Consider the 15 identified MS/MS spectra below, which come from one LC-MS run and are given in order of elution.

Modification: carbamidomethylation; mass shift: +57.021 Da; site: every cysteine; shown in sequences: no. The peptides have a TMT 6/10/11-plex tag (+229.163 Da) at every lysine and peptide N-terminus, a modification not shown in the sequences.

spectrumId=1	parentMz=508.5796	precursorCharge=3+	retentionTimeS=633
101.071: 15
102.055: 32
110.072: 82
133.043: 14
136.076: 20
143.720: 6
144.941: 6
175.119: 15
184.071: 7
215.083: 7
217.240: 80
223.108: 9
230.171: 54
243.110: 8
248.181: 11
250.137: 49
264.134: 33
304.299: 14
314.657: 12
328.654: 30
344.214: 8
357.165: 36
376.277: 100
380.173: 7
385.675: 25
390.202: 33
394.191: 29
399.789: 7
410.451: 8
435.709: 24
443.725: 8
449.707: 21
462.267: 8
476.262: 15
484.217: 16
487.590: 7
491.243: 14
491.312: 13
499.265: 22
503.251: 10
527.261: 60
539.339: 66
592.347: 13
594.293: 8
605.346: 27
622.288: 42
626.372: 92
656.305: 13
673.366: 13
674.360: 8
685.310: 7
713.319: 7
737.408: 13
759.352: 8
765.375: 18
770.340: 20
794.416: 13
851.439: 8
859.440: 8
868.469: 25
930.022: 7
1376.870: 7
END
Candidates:
1) CTMHCNDK - high, 99%
PTMs: only the fixed ones; Bond coverage: 7 of 7; Protein match: Protein FAM136A (Fam136a, B0BN94); Position in protein: 82-89; Observed mass: 1522.717 Da
Annotated peaks:
| m/z | ion |
|---|---|
| 110.072 | Imm-H |
| 133.043 | Imm-C(cam) |
| 230.171 | tag ion |
| 376.277 | y1 |
| 380.173 | b4++ |
| 390.202 | b1 |
| 491.243 | b2 |
| 491.312 | y2 |
| 594.293 | a3 |
| 605.346 | y3 |
| 622.288 | b3 |
| 759.352 | b4 |
| 765.375 | y4 |
Further peaks fit a co-eluting peptide: CHEGGQSYK, charge 3, m/z 508.59; its peaks: b2 527.261, y2 539.339, y3 626.372, b3 656.305, b5 770.340, y6 868.469

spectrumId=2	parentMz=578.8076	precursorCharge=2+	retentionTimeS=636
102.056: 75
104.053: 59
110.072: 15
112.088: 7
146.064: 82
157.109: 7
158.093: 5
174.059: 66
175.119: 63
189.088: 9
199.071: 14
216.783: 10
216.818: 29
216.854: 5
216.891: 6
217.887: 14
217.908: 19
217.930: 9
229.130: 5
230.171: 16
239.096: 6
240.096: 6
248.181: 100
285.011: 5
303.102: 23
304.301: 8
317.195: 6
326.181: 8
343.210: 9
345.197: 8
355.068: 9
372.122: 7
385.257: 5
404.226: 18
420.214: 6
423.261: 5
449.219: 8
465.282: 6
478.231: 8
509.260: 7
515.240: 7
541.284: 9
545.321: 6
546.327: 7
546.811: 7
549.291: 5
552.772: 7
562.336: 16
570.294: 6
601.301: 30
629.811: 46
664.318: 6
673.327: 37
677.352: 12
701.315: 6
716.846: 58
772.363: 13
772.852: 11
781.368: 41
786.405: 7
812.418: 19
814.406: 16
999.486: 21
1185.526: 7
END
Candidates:
1) DGFQHPAR - fairly high, 90%
PTMs: only the fixed ones; Bond coverage: 5 of 7; Observed mass: 1155.601 Da
Annotated peaks:
| m/z | ion |
|---|---|
| 110.072 | Imm-H |
| 112.088 | Imm-R-NH3 |
| 157.109 | y1-H2O |
| 158.093 | y1-NH3 |
| 175.119 | y1 |
| 229.130 | y2-NH3 |
| 230.171 | tag ion |
| 326.181 | y3-NH3 |
| 343.210 | y3 |
| 345.197 | b1 |
| 549.291 | b3 |
| 570.294 | p-NH3++ |
| 677.352 | b4 |
| 812.418 | y7 |
| 814.406 | b5 |

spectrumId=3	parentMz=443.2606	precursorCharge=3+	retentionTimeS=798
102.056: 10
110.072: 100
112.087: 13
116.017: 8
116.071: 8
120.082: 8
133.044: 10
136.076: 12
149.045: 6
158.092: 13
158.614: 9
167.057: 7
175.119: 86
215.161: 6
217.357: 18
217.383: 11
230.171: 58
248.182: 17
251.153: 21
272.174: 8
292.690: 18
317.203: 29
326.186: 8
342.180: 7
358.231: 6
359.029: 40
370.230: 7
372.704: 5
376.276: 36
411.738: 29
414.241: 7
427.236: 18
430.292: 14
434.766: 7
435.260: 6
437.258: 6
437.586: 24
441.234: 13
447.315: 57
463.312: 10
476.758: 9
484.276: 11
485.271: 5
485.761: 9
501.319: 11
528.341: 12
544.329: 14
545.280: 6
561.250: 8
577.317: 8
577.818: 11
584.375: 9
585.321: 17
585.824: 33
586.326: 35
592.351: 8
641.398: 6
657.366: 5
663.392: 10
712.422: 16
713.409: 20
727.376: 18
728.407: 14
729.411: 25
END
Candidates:
1) RDWGHAK - fairly high, 95%
PTMs: only the fixed ones; Bond coverage: 5 of 6; Protein match: GDP-mannose 4,6 dehydratase (Gmds, F7FFK9); Position in protein: 247-253; Observed mass: 1326.760 Da
Annotated peaks:
| m/z | ion |
|---|---|
| 110.072 | Imm-H |
| 112.087 | Imm-R-NH3 |
| 230.171 | tag ion |
| 251.153 | b2++ |
| 292.690 | y3++ |
| 372.704 | b4++ |
| 376.276 | y1 |
| 414.241 | y5++ |
| 437.258 | p-H2O+++ |
| 437.586 | p-NH3+++ |
| 441.234 | b5++ |
| 447.315 | y2 |
| 476.758 | b6++ |
| 484.276 | b2-NH3 |
| 584.375 | y3 |
| 641.398 | y4 |
| 727.376 | b4-NH3 |

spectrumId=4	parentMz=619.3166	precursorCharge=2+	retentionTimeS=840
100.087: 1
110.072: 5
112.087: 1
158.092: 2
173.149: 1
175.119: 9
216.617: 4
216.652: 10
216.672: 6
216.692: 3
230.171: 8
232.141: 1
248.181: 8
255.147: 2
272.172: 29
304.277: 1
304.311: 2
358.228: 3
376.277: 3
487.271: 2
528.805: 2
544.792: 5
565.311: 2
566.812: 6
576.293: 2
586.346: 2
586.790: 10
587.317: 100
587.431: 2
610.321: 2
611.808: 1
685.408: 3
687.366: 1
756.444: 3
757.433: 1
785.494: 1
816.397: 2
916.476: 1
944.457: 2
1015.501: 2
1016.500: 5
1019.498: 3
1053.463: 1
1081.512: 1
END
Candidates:
1) QEVVACM[Oxidation]R - fairly high, 90%
PTMs: oxidation on M7; Bond coverage: 7 of 7; Observed mass: 1236.619 Da
Annotated peaks:
| m/z | ion |
|---|---|
| 112.087 | Imm-R-NH3 |
| 158.092 | y1-NH3 |
| 175.119 | y1 |
| 230.171 | tag ion |
| 358.228 | b1 |
| 487.271 | b2 |
| 586.346 | b3 |
| 587.317 | p-CH4SO++ |
| 685.408 | b4 |
| 756.444 | b5 |
| 916.476 | b6 |

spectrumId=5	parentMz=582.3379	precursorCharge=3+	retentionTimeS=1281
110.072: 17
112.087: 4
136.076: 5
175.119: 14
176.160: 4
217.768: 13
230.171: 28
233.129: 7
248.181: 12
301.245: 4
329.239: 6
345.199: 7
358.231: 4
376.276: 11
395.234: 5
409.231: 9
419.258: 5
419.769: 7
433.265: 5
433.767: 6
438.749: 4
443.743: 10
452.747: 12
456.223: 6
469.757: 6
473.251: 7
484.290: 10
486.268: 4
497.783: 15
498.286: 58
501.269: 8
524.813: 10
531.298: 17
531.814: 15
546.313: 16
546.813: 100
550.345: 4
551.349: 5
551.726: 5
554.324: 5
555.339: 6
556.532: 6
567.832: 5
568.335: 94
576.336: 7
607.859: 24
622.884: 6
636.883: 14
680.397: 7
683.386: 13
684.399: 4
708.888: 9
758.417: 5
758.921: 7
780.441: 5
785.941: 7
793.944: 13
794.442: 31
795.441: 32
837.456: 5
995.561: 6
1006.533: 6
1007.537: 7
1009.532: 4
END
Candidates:
1) VSDSSKPLPSGGR - fairly high, 90%
PTMs: only the fixed ones; Bond coverage: 5 of 12; Observed mass: 1743.992 Da
Annotated peaks:
| m/z | ion |
|---|---|
| 112.087 | Imm-R-NH3 |
| 175.119 | y1 |
| 230.171 | tag ion |
| 301.245 | a1 |
| 329.239 | b1 |
| 456.223 | y5-NH3 |
| 473.251 | y5 |
| 531.298 | b3 |
| 531.814 | b6++ |
| 555.339 | y9-H2O++ |
| 576.336 | p-H2O+++ |
| 607.859 | y10++ |
| 636.883 | b8++ |
| 683.386 | y7 |
| 708.888 | y12++ |
| 785.941 | b12++ |

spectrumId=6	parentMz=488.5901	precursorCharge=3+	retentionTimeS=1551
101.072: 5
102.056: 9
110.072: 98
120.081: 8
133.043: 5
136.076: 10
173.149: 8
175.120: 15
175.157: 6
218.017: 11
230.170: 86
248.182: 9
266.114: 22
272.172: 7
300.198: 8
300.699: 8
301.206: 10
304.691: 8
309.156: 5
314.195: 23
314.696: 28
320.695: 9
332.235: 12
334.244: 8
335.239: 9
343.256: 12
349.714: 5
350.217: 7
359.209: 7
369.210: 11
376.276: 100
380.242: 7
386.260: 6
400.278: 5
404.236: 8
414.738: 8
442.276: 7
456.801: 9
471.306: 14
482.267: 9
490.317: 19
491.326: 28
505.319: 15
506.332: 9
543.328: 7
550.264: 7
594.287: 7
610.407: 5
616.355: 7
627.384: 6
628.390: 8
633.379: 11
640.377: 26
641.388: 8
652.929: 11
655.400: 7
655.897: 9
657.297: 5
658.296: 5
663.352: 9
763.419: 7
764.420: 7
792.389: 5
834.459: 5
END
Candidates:
1) LQHEIEM[Oxidation]YR - fairly high, 95%
PTMs: oxidation on M7; Bond coverage: 4 of 8; Protein match: Fatty-acid amide hydrolase 1 (Faah, P97612); Position in protein: 447-455; Observed mass: 1462.748 Da
Annotated peaks:
| m/z | ion |
|---|---|
| 101.072 | Imm-Q |
| 102.056 | Imm-E |
| 110.072 | Imm-H |
| 136.076 | Imm-Y |
| 175.120 | y1 |
| 230.170 | tag ion |
| 304.691 | b3++ |
| 343.256 | b1 |
| 369.210 | b4++ |
| 550.264 | y4-CH4SO |
| 663.352 | y5-CH4SO |
| 792.389 | y6-CH4SO |

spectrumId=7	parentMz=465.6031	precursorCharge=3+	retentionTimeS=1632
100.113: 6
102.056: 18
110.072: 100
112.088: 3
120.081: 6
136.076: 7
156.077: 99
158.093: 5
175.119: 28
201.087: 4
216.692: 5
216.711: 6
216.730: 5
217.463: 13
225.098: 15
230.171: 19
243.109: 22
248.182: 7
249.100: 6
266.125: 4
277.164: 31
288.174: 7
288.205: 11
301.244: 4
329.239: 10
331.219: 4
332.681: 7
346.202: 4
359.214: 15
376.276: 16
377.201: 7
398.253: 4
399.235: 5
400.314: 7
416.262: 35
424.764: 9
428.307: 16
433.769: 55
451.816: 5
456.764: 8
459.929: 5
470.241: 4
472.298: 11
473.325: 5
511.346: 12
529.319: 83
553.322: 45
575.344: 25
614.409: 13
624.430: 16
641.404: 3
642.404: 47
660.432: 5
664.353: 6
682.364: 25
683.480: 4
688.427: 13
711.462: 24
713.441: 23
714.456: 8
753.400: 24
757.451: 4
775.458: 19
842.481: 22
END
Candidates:
1) ELGLAEHQLR - high, 99%
PTMs: only the fixed ones; Bond coverage: 9 of 9; Protein match: Integrator complex subunit 11 (Ints11, Q3MHC2); Position in protein: 501-510; Observed mass: 1393.787 Da
Annotated peaks:
| m/z | ion |
|---|---|
| 102.056 | Imm-E |
| 110.072 | Imm-H |
| 112.088 | Imm-R-NH3 |
| 158.093 | y1-NH3 |
| 175.119 | y1 |
| 201.087 | int. AE |
| 230.171 | tag ion |
| 266.125 | int. HQ |
| 277.164 | y4++ |
| 288.205 | y2 |
| 331.219 | a1 |
| 332.681 | y5-H2O++ |
| 346.202 | y9+++ |
| 359.214 | b1 |
| 377.201 | y6++ |
| 398.253 | y3-H2O |
| 399.235 | y3-NH3 |
| 416.262 | y3 |
| 459.929 | p-NH3+++ |
| 472.298 | b2 |
| 529.319 | b3 |
| 553.322 | y4 |
| 614.409 | a4 |
| 642.404 | b4 |
| 664.353 | y5-H2O |
| 682.364 | y5 |
| 713.441 | b5 |
| 753.400 | y6 |
| 842.481 | b6 |

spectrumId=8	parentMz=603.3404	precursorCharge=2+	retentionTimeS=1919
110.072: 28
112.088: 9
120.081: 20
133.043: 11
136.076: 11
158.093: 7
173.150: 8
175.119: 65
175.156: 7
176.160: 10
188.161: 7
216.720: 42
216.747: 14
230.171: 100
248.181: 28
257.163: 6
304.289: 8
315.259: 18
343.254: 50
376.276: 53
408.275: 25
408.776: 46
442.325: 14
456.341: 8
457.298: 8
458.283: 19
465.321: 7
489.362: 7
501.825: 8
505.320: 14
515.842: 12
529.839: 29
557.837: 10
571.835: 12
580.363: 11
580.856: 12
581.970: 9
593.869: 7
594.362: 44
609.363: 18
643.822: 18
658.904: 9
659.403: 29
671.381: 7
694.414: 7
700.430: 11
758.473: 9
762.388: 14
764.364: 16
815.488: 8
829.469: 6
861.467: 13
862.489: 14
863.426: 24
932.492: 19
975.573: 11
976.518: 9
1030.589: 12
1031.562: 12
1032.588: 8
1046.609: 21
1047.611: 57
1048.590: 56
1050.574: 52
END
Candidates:
1) LVCCVAVR - high, 99%
PTMs: only the fixed ones; Bond coverage: 5 of 7; Protein match: Neurobeachin (Nbea, A0A8I6AP41); Position in protein: 1463-1470; Observed mass: 1204.666 Da
Annotated peaks:
| m/z | ion |
|---|---|
| 112.088 | Imm-R-NH3 |
| 133.043 | Imm-C(cam) |
| 158.093 | y1-NH3 |
| 175.119 | y1 |
| 230.171 | tag ion |
| 257.163 | y2-NH3 |
| 315.259 | a1 |
| 343.254 | b1 |
| 442.325 | b2 |
| 762.388 | b4 |
| 764.364 | y6 |
| 863.426 | y7 |
| 932.492 | b6 |
| 1031.562 | b7 |

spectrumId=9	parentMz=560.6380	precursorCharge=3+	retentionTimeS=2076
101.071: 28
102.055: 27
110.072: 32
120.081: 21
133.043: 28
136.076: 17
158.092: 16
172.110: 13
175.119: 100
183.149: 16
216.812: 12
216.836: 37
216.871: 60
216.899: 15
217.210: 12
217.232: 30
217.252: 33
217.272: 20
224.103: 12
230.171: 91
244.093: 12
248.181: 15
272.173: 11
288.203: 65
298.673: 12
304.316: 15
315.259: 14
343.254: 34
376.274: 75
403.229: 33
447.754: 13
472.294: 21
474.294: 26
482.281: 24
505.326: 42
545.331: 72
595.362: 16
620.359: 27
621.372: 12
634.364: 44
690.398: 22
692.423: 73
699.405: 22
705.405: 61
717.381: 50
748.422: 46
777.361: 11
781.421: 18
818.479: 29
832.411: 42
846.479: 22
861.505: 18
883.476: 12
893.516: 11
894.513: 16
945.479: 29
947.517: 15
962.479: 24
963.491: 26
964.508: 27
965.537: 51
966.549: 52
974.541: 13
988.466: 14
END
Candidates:
1) LMAPGCEPLAVHR - high, 99%
PTMs: only the fixed ones; Bond coverage: 8 of 12; Protein match: Fucose kinase (Fcsk, A0ABK0LNN2); Position in protein: 1044-1056; Observed mass: 1678.892 Da
Annotated peaks:
| m/z | ion |
|---|---|
| 102.055 | Imm-E |
| 110.072 | Imm-H |
| 133.043 | Imm-C(cam) |
| 158.092 | y1-NH3 |
| 175.119 | y1 |
| 230.171 | tag ion |
| 315.259 | a1 |
| 343.254 | b1 |
| 474.294 | b2 |
| 482.281 | y4 |
| 545.331 | b3 |
| 595.362 | y5 |
| 692.423 | y6 |
| 699.405 | b5 |
| 963.491 | y8-H2O |
| 988.466 | b7 |

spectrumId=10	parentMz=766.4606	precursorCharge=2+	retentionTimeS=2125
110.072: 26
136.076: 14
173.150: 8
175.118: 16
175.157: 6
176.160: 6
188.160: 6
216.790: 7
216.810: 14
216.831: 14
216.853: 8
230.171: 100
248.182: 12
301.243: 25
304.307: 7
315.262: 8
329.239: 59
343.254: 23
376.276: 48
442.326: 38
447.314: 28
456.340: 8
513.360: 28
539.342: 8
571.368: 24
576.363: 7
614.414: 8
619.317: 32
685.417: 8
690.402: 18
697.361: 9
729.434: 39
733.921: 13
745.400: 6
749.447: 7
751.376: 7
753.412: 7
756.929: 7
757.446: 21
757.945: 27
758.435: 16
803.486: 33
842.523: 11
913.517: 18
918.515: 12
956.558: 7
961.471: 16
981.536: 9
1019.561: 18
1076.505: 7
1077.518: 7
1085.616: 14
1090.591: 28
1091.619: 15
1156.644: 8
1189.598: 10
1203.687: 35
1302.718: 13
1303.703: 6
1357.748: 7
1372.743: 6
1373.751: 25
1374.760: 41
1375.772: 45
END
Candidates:
1) VIATDINEAK - high, 99%
PTMs: only the fixed ones; Bond coverage: 9 of 9; Protein match: Dehydrogenase/reductase SDR family member 6 (Bdh2, D4A1J4); Position in protein: 33-42; Observed mass: 1530.907 Da
Annotated peaks:
| m/z | ion |
|---|---|
| 230.171 | tag ion |
| 301.243 | a1 |
| 329.239 | b1 |
| 376.276 | y1 |
| 442.326 | b2 |
| 447.314 | y2 |
| 513.360 | b3 |
| 576.363 | y3 |
| 614.414 | b4 |
| 690.402 | y4 |
| 729.434 | b5 |
| 757.446 | p-H2O++ |
| 757.945 | p-NH3++ |
| 803.486 | y5 |
| 842.523 | b6 |
| 918.515 | y6 |
| 956.558 | b7 |
| 1019.561 | y7 |
| 1085.616 | b8 |
| 1090.591 | y8 |
| 1156.644 | b9 |
| 1203.687 | y9 |

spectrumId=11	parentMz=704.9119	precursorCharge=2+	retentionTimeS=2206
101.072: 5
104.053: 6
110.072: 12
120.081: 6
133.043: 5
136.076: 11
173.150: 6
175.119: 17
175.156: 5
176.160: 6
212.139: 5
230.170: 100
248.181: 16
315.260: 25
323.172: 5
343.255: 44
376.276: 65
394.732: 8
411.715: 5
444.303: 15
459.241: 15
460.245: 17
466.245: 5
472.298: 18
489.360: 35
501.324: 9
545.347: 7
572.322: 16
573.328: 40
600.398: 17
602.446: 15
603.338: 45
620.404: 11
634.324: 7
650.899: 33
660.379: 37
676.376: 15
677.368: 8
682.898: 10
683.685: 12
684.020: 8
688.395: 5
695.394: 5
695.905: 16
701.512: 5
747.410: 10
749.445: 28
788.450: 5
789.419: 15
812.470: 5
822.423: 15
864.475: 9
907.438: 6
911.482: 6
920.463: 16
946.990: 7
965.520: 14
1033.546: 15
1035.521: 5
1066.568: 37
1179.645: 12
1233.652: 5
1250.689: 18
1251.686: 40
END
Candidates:
1) ITTDEMIK - high, 99%
PTMs: only the fixed ones; Bond coverage: 7 of 7; Protein match: Sister chromatid cohesion protein PDS5 homolog A (Pds5a, A4L9P7); Position in protein: 35-42; Observed mass: 1407.809 Da
Annotated peaks:
| m/z | ion |
|---|---|
| 104.053 | Imm-M |
| 230.170 | tag ion |
| 315.260 | a1 |
| 343.255 | b1 |
| 376.276 | y1 |
| 444.303 | b2 |
| 489.360 | y2 |
| 545.347 | b3 |
| 620.404 | y3 |
| 660.379 | b4 |
| 695.905 | p-H2O++ |
| 749.445 | y4 |
| 789.419 | b5 |
| 864.475 | y5 |
| 920.463 | b6 |
| 965.520 | y6 |
| 1033.546 | b7 |
| 1066.568 | y7 |

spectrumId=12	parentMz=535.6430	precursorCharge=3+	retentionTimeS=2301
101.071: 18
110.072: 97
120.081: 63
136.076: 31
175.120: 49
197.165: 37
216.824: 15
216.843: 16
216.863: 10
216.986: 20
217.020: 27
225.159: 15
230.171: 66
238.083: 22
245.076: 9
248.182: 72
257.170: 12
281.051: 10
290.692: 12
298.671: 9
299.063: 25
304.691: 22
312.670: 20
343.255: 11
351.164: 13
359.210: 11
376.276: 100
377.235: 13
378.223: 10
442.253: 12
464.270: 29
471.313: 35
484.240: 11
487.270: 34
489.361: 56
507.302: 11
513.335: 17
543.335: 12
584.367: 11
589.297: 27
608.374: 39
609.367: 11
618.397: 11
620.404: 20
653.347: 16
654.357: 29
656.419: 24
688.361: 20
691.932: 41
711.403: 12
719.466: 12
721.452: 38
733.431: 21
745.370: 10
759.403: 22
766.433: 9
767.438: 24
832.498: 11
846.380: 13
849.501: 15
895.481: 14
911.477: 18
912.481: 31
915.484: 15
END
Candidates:
1) ACQVALDEIK - high, 99%
PTMs: only the fixed ones; Bond coverage: 7 of 9; Protein match: Brefeldin A-inhibited guanine nucleotide-exchange protein 2 (Arfgef2, Q7TSU1); Position in protein: 35-44; Observed mass: 1603.907 Da
Annotated peaks:
| m/z | ion |
|---|---|
| 101.071 | Imm-Q |
| 230.171 | tag ion |
| 376.276 | y1 |
| 489.361 | y2 |
| 589.297 | b3 |
| 618.397 | y3 |
| 688.361 | b4 |
| 733.431 | y4 |
| 759.403 | b5 |

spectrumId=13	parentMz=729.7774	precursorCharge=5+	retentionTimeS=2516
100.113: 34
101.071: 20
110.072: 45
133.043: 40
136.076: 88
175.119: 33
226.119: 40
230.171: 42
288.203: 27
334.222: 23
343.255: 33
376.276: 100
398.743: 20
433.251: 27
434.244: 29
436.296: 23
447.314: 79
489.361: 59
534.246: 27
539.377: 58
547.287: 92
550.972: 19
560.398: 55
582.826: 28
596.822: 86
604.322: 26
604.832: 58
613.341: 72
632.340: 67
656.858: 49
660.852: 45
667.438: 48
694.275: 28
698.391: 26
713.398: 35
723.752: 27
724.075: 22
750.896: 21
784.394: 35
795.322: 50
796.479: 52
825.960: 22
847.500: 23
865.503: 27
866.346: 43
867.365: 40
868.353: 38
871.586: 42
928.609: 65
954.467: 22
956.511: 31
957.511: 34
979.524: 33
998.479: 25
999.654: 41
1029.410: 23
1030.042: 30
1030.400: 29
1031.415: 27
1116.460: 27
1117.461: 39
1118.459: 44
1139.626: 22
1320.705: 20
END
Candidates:
1) EM[Oxidation]EPLGWIHTQPNESPQLSPQDVTTHAK - fairly high, 90%
PTMs: oxidation on M2; Bond coverage: 8 of 27; Protein match: Pre-mRNA-processing-splicing factor 8 (Prpf8, G3V6H2); Position in protein: 2171-2198; Observed mass: 3643.851 Da
Annotated peaks:
| m/z | ion |
|---|---|
| 101.071 | Imm-Q |
| 110.072 | Imm-H |
| 230.171 | tag ion |
| 376.276 | y1 |
| 447.314 | y2 |
| 550.972 | y13+++ |
| 604.832 | y9-NH3++ |
| 613.341 | y9++ |
| 656.858 | y10++ |
| 713.398 | y11++ |
| 784.394 | b11++ |
| 825.960 | y13++ |
| 954.467 | b14++ |
Further peaks fit a co-eluting peptide: LPVQECLSYATCAQCR, charge 3, m/z 729.02; its peaks: y1 175.119, y4 534.246, b3 539.377, b4 667.438, y5 694.275, y6 795.322, b5 796.479, b6 956.511, y9 1116.460

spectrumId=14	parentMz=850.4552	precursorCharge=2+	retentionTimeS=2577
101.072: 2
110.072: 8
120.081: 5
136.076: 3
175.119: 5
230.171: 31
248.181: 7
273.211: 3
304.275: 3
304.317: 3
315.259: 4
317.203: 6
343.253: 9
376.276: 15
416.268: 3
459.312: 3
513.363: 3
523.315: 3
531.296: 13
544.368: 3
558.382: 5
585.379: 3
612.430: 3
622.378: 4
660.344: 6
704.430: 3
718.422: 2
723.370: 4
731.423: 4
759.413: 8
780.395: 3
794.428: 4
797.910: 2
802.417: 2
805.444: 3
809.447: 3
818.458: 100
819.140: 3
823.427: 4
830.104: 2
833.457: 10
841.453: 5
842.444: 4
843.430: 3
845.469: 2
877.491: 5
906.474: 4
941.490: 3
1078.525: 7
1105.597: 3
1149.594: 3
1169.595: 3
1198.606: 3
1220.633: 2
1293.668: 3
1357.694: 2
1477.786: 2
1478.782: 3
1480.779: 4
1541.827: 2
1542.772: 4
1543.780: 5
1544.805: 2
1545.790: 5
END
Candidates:
1) SVDEVFGDVM[Oxidation]K - high, 99%
PTMs: oxidation on M10; Bond coverage: 9 of 10; Protein match: UMP-CMP kinase (Cmpk1, Q4KM73); Position in protein: 180-190; Observed mass: 1698.896 Da
Annotated peaks:
| m/z | ion |
|---|---|
| 120.081 | Imm-F |
| 230.171 | tag ion |
| 317.203 | b1 |
| 376.276 | y1 |
| 416.268 | b2 |
| 459.312 | y2-CH4SO |
| 523.315 | y2 |
| 531.296 | b3 |
| 558.382 | y3-CH4SO |
| 622.378 | y3 |
| 660.344 | b4 |
| 759.413 | b5 |
| 794.428 | y5 |
| 818.458 | p-CH4SO++ |
| 841.453 | p-H2O++ |
| 906.474 | b6 |
| 941.490 | y6 |
| 1078.525 | b8 |
| 1169.595 | y8 |
| 1220.633 | y9-CH4SO |

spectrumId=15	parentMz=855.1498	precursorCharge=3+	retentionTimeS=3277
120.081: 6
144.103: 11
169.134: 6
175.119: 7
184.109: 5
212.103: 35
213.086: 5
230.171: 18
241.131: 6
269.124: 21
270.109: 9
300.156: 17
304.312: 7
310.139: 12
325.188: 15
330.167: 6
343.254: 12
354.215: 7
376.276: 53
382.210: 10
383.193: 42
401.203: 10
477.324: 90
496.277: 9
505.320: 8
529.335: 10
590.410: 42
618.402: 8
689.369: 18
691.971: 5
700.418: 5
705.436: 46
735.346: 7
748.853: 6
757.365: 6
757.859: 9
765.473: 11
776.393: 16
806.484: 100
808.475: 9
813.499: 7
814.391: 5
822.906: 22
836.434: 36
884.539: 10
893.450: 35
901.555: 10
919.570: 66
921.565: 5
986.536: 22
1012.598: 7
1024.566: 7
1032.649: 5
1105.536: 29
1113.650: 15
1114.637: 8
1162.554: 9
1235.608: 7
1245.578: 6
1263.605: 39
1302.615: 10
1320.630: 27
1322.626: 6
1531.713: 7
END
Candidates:
1) ALQGTIAQTPETVMQFLEK - fairly high, 90%
PTMs: only the fixed ones; Bond coverage: 10 of 18; Protein match: Mitochondrial intermediate peptidase (Mipep, A0ABK0LY70); Position in protein: 382-400; Observed mass: 2562.428 Da
Annotated peaks:
| m/z | ion |
|---|---|
| 120.081 | Imm-F |
| 230.171 | tag ion |
| 376.276 | y1 |
| 505.320 | y2 |
| 618.402 | y3 |
| 700.418 | b5 |
| 765.473 | y4 |
| 813.499 | b6 |
| 884.539 | b7 |
| 1012.598 | b8 |
| 1024.566 | y6 |
| 1113.650 | b9 |
Further peaks fit a co-eluting peptide: IWCFGPDGTGPNILTDITK, charge 3, m/z 855.13; its peaks: y2 477.324, b2 529.335, y3 590.410, y4 705.436, y5 806.484, b4 836.434, b5 893.450, y6 919.570, y7 1032.649, b7 1105.536, b8 1162.554, b9 1263.605, b10 1320.630, b12 1531.713

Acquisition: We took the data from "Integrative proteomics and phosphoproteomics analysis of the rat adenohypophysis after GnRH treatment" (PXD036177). The sample was sourced from Rattus norvegicus. Sample details: material: adenohypophysis; multiplexed conditions: negative control and GnRH (gonadorelin) treated. Protease for the digest: trypsin. MS/MS on Q Exactive HF, fragmentation by HCD.